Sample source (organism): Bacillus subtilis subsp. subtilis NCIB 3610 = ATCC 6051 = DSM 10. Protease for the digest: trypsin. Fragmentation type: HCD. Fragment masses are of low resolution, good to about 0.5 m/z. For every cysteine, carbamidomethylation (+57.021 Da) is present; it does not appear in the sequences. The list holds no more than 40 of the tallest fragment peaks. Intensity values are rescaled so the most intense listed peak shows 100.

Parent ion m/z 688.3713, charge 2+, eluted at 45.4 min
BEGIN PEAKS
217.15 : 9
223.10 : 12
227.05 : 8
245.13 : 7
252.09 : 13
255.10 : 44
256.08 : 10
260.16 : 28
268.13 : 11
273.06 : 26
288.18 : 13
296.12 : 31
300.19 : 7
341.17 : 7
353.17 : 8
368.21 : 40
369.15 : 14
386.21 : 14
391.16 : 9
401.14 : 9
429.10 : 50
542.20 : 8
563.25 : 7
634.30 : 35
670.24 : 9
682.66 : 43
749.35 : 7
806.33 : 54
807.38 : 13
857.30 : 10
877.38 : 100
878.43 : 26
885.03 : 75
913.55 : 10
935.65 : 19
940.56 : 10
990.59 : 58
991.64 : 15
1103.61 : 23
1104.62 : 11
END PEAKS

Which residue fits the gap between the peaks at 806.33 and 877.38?
The gap is 71.05, which matches alanine (A), residue mass 71.04.

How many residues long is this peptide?
It contains 13 residues.

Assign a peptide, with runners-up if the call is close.
* NGTLIAGDAFQLR | 99%

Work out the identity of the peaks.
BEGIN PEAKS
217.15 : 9 unknown
223.10 : 12 unknown
227.05 : 8 unknown
245.13 : 7 a3
252.09 : 13 unknown
255.10 : 44 b3-H2O
256.08 : 10 unknown
260.16 : 28 unknown
268.13 : 11 unknown
273.06 : 26 b3
288.18 : 13 y2
296.12 : 31 unknown
300.19 : 7 unknown
341.17 : 7 unknown
353.17 : 8 unknown
368.21 : 40 b4-H2O
369.15 : 14 unknown
386.21 : 14 b4
391.16 : 9 unknown
401.14 : 9 unknown
429.10 : 50 unknown
542.20 : 8 unknown
563.25 : 7 y4
634.30 : 35 y5
670.24 : 9 unknown
682.66 : 43 unknown
749.35 : 7 y6
806.33 : 54 y7
807.38 : 13 y7 13C
857.30 : 10 unknown
877.38 : 100 y8
878.43 : 26 y8 13C
885.03 : 75 unknown
913.55 : 10 unknown
935.65 : 19 unknown
940.56 : 10 unknown
990.59 : 58 y9
991.64 : 15 y9 13C
1103.61 : 23 y10
1104.62 : 11 y10 13C
END PEAKS

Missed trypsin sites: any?
None were missed.

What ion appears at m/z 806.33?
m/z 806.33, ion y7, the last 7 residues (GDAFQLR), charge 1+.